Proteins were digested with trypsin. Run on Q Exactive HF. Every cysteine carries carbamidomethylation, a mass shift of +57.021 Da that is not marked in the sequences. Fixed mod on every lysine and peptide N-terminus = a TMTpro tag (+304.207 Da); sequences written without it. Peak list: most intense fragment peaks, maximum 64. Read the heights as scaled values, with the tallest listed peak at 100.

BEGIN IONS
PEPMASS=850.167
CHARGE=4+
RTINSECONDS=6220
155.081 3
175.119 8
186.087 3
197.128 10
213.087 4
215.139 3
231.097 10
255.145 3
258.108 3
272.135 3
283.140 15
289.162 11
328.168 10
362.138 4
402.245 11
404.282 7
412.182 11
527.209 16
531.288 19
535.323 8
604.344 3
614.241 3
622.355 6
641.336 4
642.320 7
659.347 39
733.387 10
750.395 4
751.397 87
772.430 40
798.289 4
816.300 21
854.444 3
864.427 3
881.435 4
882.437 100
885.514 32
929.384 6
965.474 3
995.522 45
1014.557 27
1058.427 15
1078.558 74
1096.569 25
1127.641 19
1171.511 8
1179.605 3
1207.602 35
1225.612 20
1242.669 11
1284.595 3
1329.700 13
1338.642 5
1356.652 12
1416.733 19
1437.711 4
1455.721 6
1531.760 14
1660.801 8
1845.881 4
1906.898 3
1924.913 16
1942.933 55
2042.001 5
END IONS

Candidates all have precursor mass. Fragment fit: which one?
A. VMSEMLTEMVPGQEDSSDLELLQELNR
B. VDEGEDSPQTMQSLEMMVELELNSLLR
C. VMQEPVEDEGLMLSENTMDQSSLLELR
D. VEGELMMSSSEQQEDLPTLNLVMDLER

The answer is A. The b and y ion matches total 27 for A, 2 for B, 4 for C and 2 for D.

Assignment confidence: 0.99
Matched peaks:
int. PG: 155.08
y1: 175.12
int. GQ: 186.09
int. VP: 197.13
int. TE-18: 213.09
int. LT: 215.14
int. TE: 231.10
int. QE: 258.11
y2-17: 272.14
int. PGQ: 283.14
y2: 289.16
int. MVP: 328.17
int. TEM: 362.14
y3: 402.25
b1: 404.28
int. PGQE: 412.18
int. PGQED: 527.21
y4: 531.29
b2: 535.32
b3-18: 604.34
int. PGQEDS: 614.24
b3: 622.36
y5-18: 641.34
y5-17: 642.32
y5: 659.35
b4-18: 733.39
b4: 751.40
y6: 772.43
a5: 854.44
b5-18: 864.43
b5: 882.44
y7: 885.51
b6: 995.52
y8: 1014.56
b7-18: 1078.56
b7: 1096.57
y9: 1127.64
b8-18: 1207.60
b8: 1225.61
y10: 1242.67
y11: 1329.70
b9-18: 1338.64
b9: 1356.65
y12: 1416.73
b10-18: 1437.71
b10: 1455.72
y13: 1531.76
y14: 1660.80
y16: 1845.88
y17-18: 1924.91
y17: 1942.93
y18: 2042.00